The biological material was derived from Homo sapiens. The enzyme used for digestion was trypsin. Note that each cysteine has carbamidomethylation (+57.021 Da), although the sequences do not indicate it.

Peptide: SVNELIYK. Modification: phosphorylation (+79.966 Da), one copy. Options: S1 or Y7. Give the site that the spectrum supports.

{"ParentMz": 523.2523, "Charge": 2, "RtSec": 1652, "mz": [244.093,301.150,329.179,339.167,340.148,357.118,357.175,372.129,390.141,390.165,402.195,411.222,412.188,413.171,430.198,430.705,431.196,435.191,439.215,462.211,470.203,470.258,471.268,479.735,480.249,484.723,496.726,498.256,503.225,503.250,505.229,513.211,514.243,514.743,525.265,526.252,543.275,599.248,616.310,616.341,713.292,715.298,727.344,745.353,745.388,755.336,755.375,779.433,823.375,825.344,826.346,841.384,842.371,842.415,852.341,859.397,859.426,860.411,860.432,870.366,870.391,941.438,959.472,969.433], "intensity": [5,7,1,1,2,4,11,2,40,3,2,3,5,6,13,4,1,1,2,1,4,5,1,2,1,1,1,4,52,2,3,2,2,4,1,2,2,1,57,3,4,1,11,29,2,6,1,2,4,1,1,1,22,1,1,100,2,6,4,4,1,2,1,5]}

The fragment evidence, y3 at 503.225, y4 at 616.310 and y6 at 859.397, agrees with Y7 but not with S1. So it is Y7: SVNELIY(ph)K.

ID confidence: 99%
Annotated peaks:
  859.397 y6
  616.310 y4
  503.225 y3
  390.141 y2
  745.353 y5
  842.371 y6-17
  430.198 b4
  727.344 y5-18
  357.175 internal NEL
  301.150 b3
  413.171 b4-17
  470.258 internal NELI
  244.093 internal NE
  412.188 b4-18
  357.118 internal IY(ph)
  514.743 prec-17(2+)
  470.203 internal LIY(ph)
  941.438 y7-17
  479.735 y7(2+)
  402.195 a4
  543.275 b5
  514.243 prec-18(2+)
  372.129 y2-18
  526.252 b5-17
  525.265 b5-18
  599.248 internal ELIY(ph)
  339.167 internal NEL-18
  841.384 y6-18